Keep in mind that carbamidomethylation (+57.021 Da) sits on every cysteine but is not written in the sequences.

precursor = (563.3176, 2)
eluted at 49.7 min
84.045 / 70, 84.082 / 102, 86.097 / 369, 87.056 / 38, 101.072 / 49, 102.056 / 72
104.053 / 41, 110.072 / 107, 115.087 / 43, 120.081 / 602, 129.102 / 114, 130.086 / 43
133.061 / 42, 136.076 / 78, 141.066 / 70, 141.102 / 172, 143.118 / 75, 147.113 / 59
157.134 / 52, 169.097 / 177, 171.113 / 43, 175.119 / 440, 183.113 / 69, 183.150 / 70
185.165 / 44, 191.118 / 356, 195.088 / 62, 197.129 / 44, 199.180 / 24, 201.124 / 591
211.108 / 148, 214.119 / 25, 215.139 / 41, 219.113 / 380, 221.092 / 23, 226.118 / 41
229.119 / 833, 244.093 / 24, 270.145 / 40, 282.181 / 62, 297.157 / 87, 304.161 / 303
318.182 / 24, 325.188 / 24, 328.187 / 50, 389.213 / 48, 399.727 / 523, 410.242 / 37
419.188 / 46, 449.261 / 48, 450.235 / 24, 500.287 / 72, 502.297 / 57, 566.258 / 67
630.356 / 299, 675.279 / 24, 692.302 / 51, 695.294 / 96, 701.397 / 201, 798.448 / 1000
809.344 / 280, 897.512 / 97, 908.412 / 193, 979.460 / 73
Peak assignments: 798.448 y8, 229.119 b2, 201.124 a2, 399.727 y8(2+), 175.119 y1, 86.097 immonium L/I, 630.356 y6, 701.397 y7, 169.097 int. PA, 141.102 int. PA-28, 211.108 b2-18, 897.512 y9, 297.157 int. PAGA, 102.056 a1, 84.045 immonium E-18, 502.297 y4, 328.187 b3, 389.213 y3, 449.261 y9(2+), 197.129 int. VP, 226.118 int. PAG, 410.242 int. PAGAL, 325.188 int. VPAG
First choice: EVVPAGALVDR
Estimated confidence: firm
Modifications: none; Elemental formula: C49H84N14O16; Precursor error: +1.5 ppm; Protein's organism: Paracoccus denitrificans; Neutral mass: 1124.621 Da
Likely also present: FAVNEFDER (2+), giving 219.113 b2, 304.161 y2, 318.182 b3, 419.188 y3, 566.258 y4, 809.344 y6, 908.412 y7

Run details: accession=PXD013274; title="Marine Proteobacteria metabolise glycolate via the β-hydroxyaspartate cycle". Organism of origin: Paracoccus denitrificans PD1222. Conditions of this sample: strain: PD1222; material: cells; time: mid-exponential phase; extract: SDS lysate, tryptic peptides (SP3). The protein sample was treated with trypsin for digestion. The peptides were measured on Q Exactive.